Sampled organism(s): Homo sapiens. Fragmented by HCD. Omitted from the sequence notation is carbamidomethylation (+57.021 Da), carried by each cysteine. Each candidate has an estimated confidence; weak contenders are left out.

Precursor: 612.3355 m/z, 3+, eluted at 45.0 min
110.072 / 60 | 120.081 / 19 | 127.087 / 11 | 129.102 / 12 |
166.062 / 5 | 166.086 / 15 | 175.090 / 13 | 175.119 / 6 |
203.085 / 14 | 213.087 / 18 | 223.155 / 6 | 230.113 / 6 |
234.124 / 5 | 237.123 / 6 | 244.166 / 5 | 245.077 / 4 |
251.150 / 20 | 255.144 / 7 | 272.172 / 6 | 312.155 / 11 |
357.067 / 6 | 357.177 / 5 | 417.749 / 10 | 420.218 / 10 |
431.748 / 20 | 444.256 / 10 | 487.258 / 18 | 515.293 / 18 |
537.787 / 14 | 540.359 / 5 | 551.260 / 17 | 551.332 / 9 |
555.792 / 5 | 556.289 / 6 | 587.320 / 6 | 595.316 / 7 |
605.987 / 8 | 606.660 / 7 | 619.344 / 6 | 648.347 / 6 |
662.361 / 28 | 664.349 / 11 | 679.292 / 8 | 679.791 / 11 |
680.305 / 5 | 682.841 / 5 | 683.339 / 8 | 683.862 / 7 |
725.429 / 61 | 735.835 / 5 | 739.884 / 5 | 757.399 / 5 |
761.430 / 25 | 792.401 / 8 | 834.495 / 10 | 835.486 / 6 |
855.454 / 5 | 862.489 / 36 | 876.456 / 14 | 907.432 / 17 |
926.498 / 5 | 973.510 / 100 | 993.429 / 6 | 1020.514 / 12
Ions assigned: 175.119: y1, 272.172: y2, 444.256: y4, 515.293: y5, 662.361: y6, 761.430: y7, 876.456: y8, 973.510: y9, 487.258: y9(2+), 555.792: y10(2+), 725.429: b7, 862.489: b8, 431.748: b8(2+), 537.787: b10(2+), 587.320: b11(2+), 255.144: y2-NH3, 120.081: b2-NH3(2+), 595.316: b6-NH3, 834.495: a8, 606.660: p-NH3(3+), 213.087: internal PD, 223.155: internal LH-CO, 251.150: internal LH, 312.155: internal PDV, 357.177: internal GLAD, 110.072: imm. H, 556.289: y10(2+) iso1
Leading candidate: RVGLADLHPDVFATAPR, very high
Modifications: none
Formula: C82H131N25O23
Monoisotopic mass: 1833.9850 Da
Mass error: -0.2 ppm
Protein's organism: Homo sapiens
Residues the ladder does not order: R1-L7, T14-A15